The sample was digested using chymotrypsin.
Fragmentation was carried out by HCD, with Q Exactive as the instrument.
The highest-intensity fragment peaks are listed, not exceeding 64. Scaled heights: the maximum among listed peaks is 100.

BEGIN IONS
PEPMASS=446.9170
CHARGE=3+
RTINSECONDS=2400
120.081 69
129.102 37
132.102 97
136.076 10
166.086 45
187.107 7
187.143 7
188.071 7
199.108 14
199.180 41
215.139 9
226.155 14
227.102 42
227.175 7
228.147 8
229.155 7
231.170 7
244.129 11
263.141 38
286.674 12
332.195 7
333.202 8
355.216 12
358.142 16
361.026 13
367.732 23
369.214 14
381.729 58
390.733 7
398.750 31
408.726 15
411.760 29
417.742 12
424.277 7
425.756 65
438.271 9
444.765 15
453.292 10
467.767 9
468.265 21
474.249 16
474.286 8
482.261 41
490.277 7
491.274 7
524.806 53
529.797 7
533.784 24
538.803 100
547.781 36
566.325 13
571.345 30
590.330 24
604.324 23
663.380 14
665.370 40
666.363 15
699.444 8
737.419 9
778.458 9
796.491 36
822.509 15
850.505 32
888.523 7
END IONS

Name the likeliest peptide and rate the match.
RAPKHFLPEML (almost certain)

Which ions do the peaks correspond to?
Imm-F = 120.08; y1+ = 132.10; b2+ = 228.15; y2+ = 263.14; b5-H2O++ = 286.67; internal PEM = 358.14; b6++ = 369.21; b7++ = 425.76; b4+ = 453.29; b8++ = 474.29; b9-H2O++ = 529.80; b9++ = 538.80; b10++ = 604.32; b6+ = 737.42; a7+ = 822.51; b7+ = 850.51

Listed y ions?
y1 and y2.